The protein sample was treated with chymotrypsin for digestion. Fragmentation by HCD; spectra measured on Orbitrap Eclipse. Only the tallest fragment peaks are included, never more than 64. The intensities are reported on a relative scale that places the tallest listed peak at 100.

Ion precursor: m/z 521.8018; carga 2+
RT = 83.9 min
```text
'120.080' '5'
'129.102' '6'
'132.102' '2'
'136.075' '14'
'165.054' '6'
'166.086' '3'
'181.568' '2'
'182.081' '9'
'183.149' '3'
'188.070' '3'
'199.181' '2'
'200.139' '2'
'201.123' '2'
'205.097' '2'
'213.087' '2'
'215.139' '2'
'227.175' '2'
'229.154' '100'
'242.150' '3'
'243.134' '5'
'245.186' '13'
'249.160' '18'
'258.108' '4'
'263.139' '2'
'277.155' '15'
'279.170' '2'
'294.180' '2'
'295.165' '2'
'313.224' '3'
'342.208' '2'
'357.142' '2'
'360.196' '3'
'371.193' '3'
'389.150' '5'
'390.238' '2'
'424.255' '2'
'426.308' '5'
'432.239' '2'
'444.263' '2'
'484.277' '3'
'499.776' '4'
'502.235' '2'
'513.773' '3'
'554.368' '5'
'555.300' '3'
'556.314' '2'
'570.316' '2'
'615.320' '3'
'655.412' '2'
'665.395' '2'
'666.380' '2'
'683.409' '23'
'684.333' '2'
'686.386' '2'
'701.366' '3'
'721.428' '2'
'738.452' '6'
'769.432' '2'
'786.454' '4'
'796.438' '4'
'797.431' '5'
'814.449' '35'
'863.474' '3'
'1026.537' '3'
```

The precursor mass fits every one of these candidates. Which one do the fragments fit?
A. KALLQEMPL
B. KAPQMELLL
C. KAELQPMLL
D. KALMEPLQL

It is A, KALLQEMPL. Counting the matched b and y ions gives 10 for A, 3 for B, 4 for C and 4 for D.

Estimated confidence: confident, 99%
Identified fragments: 132.10 [y(1)], 199.18 [LL-CO internal], 200.14 [b(2)], 227.18 [LL internal], 229.15 [y(2)], 242.15 [LQ internal], 258.11 [QE internal], 313.22 [b(3)], 342.21 [b(6)++], 360.20 [y(3)], 371.19 [LQE internal], 389.15 [QEM internal], 426.31 [b(4)], 484.28 [LLQE internal], 502.24 [LQEM internal], 554.37 [b(5)], 655.41 [a(6)], 665.40 [b(6)-H2O], 666.38 [b(6)-NH3], 683.41 [b(6)], 786.45 [a(7)], 796.44 [b(7)-H2O], 814.45 [b(7)]